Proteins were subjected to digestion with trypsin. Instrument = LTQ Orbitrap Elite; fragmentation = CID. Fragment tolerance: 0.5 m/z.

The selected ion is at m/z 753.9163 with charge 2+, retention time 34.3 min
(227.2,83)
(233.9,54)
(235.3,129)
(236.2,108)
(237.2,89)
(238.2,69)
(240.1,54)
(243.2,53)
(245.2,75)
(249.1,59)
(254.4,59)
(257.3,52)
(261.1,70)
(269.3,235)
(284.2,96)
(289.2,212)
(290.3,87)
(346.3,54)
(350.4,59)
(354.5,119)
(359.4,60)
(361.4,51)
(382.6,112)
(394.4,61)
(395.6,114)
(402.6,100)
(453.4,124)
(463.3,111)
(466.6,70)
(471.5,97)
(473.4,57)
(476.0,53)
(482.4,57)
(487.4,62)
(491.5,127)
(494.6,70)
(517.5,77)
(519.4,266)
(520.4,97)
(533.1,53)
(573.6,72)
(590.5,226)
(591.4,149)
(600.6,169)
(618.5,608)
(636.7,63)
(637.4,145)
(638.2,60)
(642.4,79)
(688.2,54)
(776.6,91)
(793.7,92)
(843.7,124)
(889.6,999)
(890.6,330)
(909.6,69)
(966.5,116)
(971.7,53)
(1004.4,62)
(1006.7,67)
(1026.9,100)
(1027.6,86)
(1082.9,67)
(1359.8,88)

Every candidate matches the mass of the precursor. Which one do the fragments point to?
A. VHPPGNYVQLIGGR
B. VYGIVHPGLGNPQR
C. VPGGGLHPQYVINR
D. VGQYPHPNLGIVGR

Best fit: C
Tally of matched b and y ions: 5 for A, 0 for B, 8 for C and 2 for D.

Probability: 95%
Peaks accounted for: 254.4 b3+, 289.2 y2+, 350.4 b5-H2O+, 402.6 y3+, 453.4 a6+, 463.3 b6-H2O+, 600.6 b7-H2O+, 618.5 b7+, 843.7 b9+, 889.6 y7+, 890.6 y7+ isotope, 1006.7 b10+, 1026.9 y8+